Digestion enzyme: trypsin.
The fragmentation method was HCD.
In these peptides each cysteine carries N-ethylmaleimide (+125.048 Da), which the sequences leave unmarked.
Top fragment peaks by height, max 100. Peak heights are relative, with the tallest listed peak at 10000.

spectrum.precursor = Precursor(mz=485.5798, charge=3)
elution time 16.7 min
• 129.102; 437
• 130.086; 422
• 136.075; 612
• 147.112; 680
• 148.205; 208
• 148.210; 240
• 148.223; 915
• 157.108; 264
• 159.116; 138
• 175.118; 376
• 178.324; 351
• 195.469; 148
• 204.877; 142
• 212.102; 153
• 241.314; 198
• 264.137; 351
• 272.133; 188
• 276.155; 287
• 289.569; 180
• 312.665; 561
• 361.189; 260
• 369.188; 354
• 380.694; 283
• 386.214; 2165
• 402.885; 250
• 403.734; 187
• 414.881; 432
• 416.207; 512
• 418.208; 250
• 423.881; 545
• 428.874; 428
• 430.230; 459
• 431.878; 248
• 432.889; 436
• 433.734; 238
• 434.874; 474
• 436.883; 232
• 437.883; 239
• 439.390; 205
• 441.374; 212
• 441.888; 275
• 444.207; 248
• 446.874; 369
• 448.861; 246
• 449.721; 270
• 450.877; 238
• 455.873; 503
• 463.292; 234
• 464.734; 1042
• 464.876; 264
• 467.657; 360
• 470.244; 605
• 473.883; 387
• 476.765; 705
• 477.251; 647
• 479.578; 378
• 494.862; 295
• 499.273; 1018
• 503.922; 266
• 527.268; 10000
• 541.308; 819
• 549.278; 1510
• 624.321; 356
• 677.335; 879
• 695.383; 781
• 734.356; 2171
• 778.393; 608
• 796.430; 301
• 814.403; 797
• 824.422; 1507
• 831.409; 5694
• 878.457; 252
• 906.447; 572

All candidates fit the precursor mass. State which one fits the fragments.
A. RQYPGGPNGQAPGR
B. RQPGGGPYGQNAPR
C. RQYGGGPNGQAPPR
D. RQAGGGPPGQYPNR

Option D.

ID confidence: high, 99%
Annotation:
  175.12 y1
  386.21 y3
  549.28 y4
  677.34 y5
  734.36 y6
  831.41 y7
  416.21 y7^2
  464.73 y8^2
  470.24 b5
  527.27 b6
  264.14 b6^2
  624.32 b7
  312.67 b7^2
  361.19 b8^2
  778.39 b9
  906.45 b10
  157.11 y1-18
  272.13 y2-17
  369.19 y3-17
  380.69 b9-18^2
  499.27 a6
  878.46 a10
  479.58 parent-18^3
  212.10 internal PN
  136.08 imm Y